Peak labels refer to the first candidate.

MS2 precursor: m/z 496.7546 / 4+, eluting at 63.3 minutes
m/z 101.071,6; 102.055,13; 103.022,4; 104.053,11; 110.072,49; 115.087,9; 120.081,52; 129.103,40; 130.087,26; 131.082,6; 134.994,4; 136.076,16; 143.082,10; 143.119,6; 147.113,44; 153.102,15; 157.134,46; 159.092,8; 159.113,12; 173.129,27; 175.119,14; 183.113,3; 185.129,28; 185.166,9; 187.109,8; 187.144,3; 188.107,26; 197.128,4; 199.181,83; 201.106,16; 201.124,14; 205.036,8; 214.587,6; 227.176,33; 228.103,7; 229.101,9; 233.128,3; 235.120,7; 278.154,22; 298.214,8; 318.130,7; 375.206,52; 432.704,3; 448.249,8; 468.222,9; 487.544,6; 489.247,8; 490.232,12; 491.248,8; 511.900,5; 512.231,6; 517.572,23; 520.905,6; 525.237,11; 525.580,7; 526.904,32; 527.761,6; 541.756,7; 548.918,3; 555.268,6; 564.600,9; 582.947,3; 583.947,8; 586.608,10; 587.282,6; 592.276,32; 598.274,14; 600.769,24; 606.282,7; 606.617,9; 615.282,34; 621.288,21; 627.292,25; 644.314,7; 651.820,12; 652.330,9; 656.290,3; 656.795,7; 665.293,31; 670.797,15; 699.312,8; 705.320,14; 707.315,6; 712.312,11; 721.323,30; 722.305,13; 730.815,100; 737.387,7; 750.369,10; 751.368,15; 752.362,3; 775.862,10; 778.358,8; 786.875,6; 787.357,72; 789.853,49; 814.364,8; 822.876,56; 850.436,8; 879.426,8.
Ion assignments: {"175.119": "y1 +R", "489.247": "y4 +NAE", "705.320": "y6 +SE", "600.769": "y10^2", "665.293": "y11^2 +E", "730.815": "y12^2 +M", "487.544": "y12^3", "787.357": "y13^2 +I", "525.237": "y13^3", "822.876": "y14^2 +A", "548.918": "y14^3", "879.426": "y15^2 +L", "586.608": "y15^3", "227.176": "b2 +LL", "656.290": "y11-H2O^2", "722.305": "y12-NH3^2", "778.358": "y13-H2O^2", "814.364": "y14-NH3^2", "199.181": "a2", "298.214": "internal-LLA", "102.055": "immonium E", "104.053": "immonium M", "110.072": "immonium H"}
Best hit: LLLAIMESRHDSENAER (likely); alternatively LLLALMESRHDSENAER (long shot)

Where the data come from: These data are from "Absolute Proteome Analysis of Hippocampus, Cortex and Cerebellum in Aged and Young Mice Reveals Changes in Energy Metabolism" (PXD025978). The analysed material came from Mus musculus. Recorded for this sample: strain: C57BL/10J; extract: SDS lysate, MED FASP LysC and trypsin digest. Proteins were cut into peptides with trypsin. Acquisition details: instrument Q Exactive HF, fragmentation HCD.